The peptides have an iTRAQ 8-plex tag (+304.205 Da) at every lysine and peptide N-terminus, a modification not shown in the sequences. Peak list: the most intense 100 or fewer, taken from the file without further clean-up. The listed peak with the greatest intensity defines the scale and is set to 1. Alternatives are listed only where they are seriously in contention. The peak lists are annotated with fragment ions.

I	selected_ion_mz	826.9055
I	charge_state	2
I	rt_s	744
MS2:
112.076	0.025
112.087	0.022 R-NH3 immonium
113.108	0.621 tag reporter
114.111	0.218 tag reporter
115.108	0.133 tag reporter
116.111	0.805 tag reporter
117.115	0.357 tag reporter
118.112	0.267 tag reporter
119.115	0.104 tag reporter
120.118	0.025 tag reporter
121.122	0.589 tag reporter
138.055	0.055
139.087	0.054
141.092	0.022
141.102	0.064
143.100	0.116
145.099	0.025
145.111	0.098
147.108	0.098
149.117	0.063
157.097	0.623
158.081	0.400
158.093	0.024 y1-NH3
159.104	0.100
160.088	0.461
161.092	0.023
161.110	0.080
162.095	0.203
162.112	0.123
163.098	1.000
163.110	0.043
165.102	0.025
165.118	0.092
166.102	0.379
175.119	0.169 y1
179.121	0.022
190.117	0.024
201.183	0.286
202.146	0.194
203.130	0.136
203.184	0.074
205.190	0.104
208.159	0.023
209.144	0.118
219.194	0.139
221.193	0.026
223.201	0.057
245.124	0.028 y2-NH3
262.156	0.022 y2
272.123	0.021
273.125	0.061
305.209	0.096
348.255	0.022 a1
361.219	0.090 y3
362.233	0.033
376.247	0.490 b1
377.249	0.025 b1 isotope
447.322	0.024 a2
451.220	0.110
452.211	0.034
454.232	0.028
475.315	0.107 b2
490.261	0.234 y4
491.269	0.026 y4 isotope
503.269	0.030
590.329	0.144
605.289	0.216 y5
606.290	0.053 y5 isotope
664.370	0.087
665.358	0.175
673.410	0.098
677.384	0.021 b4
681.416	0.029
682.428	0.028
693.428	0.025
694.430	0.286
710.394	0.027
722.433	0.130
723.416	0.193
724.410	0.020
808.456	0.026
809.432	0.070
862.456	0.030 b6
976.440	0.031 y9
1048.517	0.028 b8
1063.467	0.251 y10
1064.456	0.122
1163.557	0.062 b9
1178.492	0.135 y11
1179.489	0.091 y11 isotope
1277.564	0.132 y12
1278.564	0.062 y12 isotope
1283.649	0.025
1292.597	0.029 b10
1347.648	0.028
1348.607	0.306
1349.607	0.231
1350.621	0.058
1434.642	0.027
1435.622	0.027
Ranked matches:
* AVDSGQADDEVSR	99%
Modifications: only the fixed ones
Monoisotopic mass: 1651.7956 Da
Protein match: Immunoglobulin (CD79A) binding protein 1 (A0A3Q1GRI5)
Organism: Acanthochromis polyacanthus
Precursor neutral mass: 1651.796 Da

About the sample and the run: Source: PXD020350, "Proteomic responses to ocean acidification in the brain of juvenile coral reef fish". The biological material was derived from Acanthochromis polyacanthus. Conditions of this sample: material: whole brain; time: juvenile, 5 weeks old; extract: protein, tryptic peptides, SCX fractionated; mixed channels: control and elevated CO2 (short-term, long-term, inter-generational) for sensitive and tolerant parental phenotypes. The protein sample was treated with trypsin for digestion. Data acquired on Q Exactive HF.